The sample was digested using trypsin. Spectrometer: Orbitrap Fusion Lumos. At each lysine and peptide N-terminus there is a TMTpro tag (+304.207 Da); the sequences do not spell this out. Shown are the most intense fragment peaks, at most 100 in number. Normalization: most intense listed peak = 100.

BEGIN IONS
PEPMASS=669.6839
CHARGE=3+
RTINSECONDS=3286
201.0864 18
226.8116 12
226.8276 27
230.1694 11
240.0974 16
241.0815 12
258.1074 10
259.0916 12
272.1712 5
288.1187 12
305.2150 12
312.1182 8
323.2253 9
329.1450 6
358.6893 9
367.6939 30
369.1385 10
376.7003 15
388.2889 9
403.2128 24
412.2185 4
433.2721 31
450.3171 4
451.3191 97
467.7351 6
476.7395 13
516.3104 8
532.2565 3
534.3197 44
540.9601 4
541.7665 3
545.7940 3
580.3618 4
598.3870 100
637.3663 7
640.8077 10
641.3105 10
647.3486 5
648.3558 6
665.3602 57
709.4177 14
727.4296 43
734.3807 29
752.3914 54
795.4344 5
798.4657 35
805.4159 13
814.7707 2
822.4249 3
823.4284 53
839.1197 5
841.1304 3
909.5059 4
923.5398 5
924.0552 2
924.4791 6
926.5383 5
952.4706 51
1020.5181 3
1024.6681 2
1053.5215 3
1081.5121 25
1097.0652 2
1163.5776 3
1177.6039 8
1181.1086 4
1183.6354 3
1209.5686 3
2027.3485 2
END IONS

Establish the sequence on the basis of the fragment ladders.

The precursor is at m/z 669.6839, its charge is 3+, and its neutral mass is 2006.030 Da.

Start at 19.018 (water plus a proton) and follow the y series from the C-terminus:
y1 451.3191: +432.3013 = K(+304.21)
y2 598.3870: +147.0679 = F
y3 727.4296: +129.0426 = E
y4 798.4657: +71.0361 = A
End of the y ladder to MH+: 1208.57 = a gap that this step does not resolve

From a start of one proton (1.007), the b ions read from the N-terminal end:
b1 433.2721: +432.2648 = Q with the terminal +304.21
b2 534.3197: +101.0476 = T
b3 665.3602: +131.0405 = M
b4 752.3914: +87.0312 = S
b5 823.4284: +71.0370 = A
b6 952.4706: +129.0422 = E
b7 1081.5121: +129.0415 = E
b8 1209.5686: +128.0565 = Q

For the matched peptide, QTMSAEEQAEFK, the calculated mass is 2006.028 Da.

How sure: 99%
Fragment annotation:
451.32	y1
598.39	y2
727.43	y3
798.47	y4
433.27	b1
534.32	b2
665.36	b3
752.39	b4
823.43	b5
952.47	b6
1081.51	b7
1209.57	b8
709.42	y3-H2O
909.51	y5-NH3
516.31	b2-H2O
647.35	b3-H2O
734.38	b4-H2O
805.42	b5-H2O
637.37	a3
795.43	a5
924.48	a6
1053.52	a7
201.09	internal-AE
240.10	internal-EQ-H2O
241.08	internal-EE-H2O
258.11	internal-EQ
259.09	internal-EE
288.12	internal-SAE
329.15	internal-EQA
305.22	tag ion